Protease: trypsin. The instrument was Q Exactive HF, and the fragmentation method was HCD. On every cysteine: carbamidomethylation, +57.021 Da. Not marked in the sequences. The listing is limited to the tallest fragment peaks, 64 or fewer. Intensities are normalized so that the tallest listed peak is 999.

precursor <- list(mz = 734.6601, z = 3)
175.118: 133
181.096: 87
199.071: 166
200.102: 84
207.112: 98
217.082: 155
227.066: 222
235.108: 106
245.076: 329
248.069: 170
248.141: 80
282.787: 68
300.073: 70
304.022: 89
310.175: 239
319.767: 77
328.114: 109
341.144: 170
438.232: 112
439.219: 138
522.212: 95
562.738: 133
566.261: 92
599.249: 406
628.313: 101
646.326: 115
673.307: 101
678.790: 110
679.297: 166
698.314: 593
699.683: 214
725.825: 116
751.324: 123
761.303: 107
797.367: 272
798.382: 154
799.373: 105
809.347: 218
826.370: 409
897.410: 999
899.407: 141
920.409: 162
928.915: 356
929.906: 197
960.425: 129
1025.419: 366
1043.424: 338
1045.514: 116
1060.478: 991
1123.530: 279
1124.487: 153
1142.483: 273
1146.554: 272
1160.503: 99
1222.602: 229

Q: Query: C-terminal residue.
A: The residue is lysine (K).

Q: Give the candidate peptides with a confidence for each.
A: EDTPENKDNVYAQVCEYK - confident, 99%

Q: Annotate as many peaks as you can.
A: 200.102: int. AQ | 207.112: int. YA-28 | 217.082: a2 | 227.066: b2-18 | 235.108: int. YA | 245.076: b2 | 310.175: y2 | 328.114: b3-18 | 341.144: y5-17^2 | 439.219: y3 | 522.212: b9^2 | 562.738: b10-18^2 | 599.249: y4 | 698.314: y5 | 809.347: y6-17 | 826.370: y6 | 897.410: y7 | 920.409: y15-17^2 | 928.915: y15^2 | 1025.419: b9-18 | 1043.424: b9 | 1060.478: y8 | 1124.487: b10-18 | 1142.483: b10

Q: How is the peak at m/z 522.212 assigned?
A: The peak at m/z 522.212 is the ion b9^2, which here means the first 9 residues (EDTPENKDN), charge 2+.

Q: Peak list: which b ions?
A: b2, b9 and b10.